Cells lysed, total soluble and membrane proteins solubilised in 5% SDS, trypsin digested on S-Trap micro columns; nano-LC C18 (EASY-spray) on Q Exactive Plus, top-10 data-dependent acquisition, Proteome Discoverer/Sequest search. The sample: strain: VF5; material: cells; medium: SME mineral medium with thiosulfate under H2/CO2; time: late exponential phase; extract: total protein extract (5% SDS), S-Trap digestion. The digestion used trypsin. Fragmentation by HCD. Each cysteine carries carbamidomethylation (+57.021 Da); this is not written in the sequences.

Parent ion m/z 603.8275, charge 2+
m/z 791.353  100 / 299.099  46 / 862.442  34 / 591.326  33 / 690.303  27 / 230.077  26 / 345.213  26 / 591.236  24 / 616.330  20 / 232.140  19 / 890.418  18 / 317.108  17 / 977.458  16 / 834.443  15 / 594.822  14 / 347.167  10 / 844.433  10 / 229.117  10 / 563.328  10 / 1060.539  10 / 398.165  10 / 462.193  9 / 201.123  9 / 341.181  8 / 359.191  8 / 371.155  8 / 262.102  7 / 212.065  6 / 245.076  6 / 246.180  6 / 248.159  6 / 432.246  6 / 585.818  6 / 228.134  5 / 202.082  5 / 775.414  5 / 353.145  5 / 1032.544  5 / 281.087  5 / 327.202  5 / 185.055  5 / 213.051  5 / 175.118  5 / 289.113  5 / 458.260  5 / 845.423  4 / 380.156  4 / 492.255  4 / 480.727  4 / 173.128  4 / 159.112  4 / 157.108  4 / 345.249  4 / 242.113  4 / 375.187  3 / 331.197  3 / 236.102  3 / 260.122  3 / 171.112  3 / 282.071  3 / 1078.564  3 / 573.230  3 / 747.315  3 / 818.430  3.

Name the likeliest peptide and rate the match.
RTYAVPSSPTK
Assignment confidence: 99%

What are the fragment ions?
- y2, 248.159
- y3-18, 327.202
- y3, 345.213
- y4, 432.246
- b4, 492.255
- a5, 563.328
- b5, 591.326
- parent-18^2+, 594.822
- y6, 616.330
- b7, 775.414
- a8, 834.443
- b8-18, 844.433
- b8-17, 845.423
- b8, 862.442
- y10-18, 1032.544
- b10, 1060.539
Looks chimeric with: DNSVTVEDDGR, 2+, precursor 603.77. Ions: y1 175.118, b2 230.077, y2 232.140, b3 317.108, y3 347.167, y4 462.193, y5 591.236, y6 690.303, y7 791.353, y8 890.418, y9 977.458